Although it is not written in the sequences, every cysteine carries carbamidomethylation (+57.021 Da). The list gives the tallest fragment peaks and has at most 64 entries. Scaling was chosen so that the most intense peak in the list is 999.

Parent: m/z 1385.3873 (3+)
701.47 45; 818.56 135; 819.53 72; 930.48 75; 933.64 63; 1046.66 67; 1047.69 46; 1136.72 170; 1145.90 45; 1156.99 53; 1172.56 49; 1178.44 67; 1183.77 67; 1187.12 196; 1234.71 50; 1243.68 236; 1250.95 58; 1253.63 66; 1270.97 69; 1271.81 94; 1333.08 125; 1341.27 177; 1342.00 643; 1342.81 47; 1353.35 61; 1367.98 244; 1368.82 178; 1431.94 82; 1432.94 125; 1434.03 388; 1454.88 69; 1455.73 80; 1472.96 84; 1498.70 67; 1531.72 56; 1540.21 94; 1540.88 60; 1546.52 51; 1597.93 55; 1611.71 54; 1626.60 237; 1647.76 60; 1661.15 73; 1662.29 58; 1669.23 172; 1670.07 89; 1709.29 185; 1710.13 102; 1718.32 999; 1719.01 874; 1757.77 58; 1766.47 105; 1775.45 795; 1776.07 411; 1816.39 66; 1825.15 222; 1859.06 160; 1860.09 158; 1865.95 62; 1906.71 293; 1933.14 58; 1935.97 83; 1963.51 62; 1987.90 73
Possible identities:
#1 QTIYVNPSGDNVIAPVLTGNLKPNTDSNALIDQQDTSIK - confident
Mods: none; Formula: C179H293N49O64; Error: +5.3 ppm; Bond coverage: 13 of 38; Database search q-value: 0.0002; Organism: Staphylococcus aureus; Precursor neutral mass: 4153.140 Da; Residues whose order the peaks leave open: Q1-T2, P7-S8, D10-V12, I13-A14, P15-V16, G19-D26, S27-K39
What each peak is:
y13 1432.94
y21^2 1136.72
y22^2 1187.12
y23^2 1243.68
y25^2 1342.00
y27^2 1434.03
y30^2 1597.93
y31^2 1626.60
y33^2 1718.32
y34^2 1775.45
y35^2 1825.15
y36^2 1906.71
y37^2 1963.51
b14 1472.96
y25-H2O^2 1333.08
y32-H2O^2 1661.15
y34-H2O^2 1766.47
b14-H2O 1454.88
b14-NH3 1455.73
b12-NH3 or y36^3 1271.81

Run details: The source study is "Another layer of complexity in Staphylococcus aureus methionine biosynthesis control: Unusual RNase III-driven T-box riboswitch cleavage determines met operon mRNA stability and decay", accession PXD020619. The biological source of the sample is Staphylococcus aureus subsp. aureus str. Newman. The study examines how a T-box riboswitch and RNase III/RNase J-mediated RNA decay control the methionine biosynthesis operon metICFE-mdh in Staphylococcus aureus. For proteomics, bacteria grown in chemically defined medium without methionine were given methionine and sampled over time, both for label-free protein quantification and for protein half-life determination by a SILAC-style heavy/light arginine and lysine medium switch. Sample conditions: strain: Newman; material: cells; medium: chemically defined medium without methionine; treatment: methionine addition after methionine deprivation; dose: 10 mM methionine; time: 60 min after methionine addition; method: Orbitrap Elite, label-free. Peptides were produced with trypsin as the protease. Fragmentation: CID. Fragment masses are of low resolution, good to about 0.5 m/z.